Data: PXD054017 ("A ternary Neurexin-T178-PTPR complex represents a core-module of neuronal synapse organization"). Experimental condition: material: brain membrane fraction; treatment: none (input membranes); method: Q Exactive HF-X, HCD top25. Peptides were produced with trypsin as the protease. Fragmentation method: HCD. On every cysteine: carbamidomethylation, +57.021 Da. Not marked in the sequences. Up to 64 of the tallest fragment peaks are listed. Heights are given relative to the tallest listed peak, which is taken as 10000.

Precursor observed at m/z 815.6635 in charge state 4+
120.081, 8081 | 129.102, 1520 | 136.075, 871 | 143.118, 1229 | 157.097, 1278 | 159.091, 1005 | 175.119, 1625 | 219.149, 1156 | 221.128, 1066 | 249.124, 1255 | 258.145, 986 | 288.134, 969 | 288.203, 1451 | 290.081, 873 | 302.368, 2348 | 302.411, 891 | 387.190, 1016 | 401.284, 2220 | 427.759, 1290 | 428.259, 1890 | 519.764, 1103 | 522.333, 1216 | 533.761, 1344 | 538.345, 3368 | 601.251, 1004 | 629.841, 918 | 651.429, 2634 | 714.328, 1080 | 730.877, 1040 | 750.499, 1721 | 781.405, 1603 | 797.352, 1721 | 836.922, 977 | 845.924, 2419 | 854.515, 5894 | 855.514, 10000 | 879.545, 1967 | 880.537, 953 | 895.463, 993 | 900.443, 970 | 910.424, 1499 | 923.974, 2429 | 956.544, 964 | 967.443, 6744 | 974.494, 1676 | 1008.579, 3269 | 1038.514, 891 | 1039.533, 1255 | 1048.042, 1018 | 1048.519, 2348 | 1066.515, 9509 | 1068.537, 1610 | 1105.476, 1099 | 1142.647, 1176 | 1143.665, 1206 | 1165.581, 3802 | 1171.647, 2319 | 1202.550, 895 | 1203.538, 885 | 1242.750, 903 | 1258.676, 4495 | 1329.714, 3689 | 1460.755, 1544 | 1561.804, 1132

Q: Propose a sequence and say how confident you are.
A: GIEASHSDLGVVFTGVETMASYEEVLHLLR
Posterior probability: 99%
Alternatives: none close

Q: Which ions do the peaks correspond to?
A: [(120.081, "Imm-F"), (129.102, "int. GV-CO"), (136.075, "Imm-Y"), (143.118, "a(2)"), (157.097, "int. GV"), (175.119, "y(1)"), (221.128, "int. FT-CO"), (249.124, "int. FT"), (258.145, "int. TGV"), (288.203, "y(2)"), (387.190, "int. TGVE"), (401.284, "y(3)"), (533.761, "b(11)^2+"), (538.345, "y(4)"), (629.841, "y(10)^2+"), (651.429, "y(5)"), (730.877, "y(12)^2+"), (750.499, "y(6)"), (781.405, "y(13)^2+"), (836.922, "y(14)-H2O^2+"), (845.924, "y(14)^2+"), (879.545, "y(7)"), (880.537, "y(7) iso1"), (895.463, "y(15)^2+"), (900.443, "b(18)^2+"), (910.424, "b(9)"), (923.974, "y(16)^2+"), (967.443, "b(10)"), (974.494, "y(17)^2+"), (1008.579, "y(8)"), (1038.514, "a(11)"), (1066.515, "b(11)"), (1165.581, "b(12)"), (1171.647, "y(9)"), (1258.676, "y(10)"), (1329.714, "y(11)"), (1460.755, "y(12)"), (1561.804, "y(13)")]

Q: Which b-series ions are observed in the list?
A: b9, b10, b11, b12 and b18.

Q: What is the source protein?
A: Calsyntenin-1 (Clstn1, Q9EPL2, Mus musculus), residues 747 to 776.